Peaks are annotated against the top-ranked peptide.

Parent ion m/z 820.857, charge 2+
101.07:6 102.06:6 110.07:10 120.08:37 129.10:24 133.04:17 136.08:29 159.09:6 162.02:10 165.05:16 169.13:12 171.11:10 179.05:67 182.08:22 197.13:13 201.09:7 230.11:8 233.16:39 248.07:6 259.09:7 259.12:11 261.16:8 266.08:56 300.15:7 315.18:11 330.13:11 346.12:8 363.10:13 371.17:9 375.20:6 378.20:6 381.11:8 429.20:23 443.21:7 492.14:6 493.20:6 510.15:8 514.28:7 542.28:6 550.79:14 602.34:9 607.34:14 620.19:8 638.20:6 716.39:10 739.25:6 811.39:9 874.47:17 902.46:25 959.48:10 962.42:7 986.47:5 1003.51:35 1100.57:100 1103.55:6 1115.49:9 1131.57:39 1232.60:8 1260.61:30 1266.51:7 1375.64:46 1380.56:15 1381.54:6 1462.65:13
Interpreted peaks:
101.07,Imm-Q
102.06,Imm-E
120.08,Imm-F
133.04,Imm-C(cam)
159.09,Imm-W
179.05,y1
230.11,int. TQ
233.16,a2
248.07,y2-H2O
261.16,b2
266.08,y2
363.10,y3-H2O
375.20,b3
381.11,y3
492.14,y4-H2O
510.15,y4
602.34,b5
620.19,y5-H2O
638.20,y5
716.39,b6
739.25,y6
874.47,a7
902.46,b7
986.47,b8-NH3
1003.51,b8
1131.57,b9
1260.61,b10
1266.51,y10
1375.64,b11
1380.56,y11
Candidate: FINARNWTQEDSC(cam) (99%)
Monoisotopic mass: 1639.7049 Da
Cleavages seen: 10 of 12
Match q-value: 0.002
Protein: Phosphoribosylformylglycinamidine synthase (Pfas, Q5SUR0)
Taxon: Mus musculus

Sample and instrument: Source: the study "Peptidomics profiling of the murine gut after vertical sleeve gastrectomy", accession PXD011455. The origin of the sample is Mus musculus. The sample: extract: 80% acetonitrile supernatant, HLB solid phase extraction, reduced and alkylated peptides. No digest: the peptides were measured without adding a protease. Acquired on Q Exactive.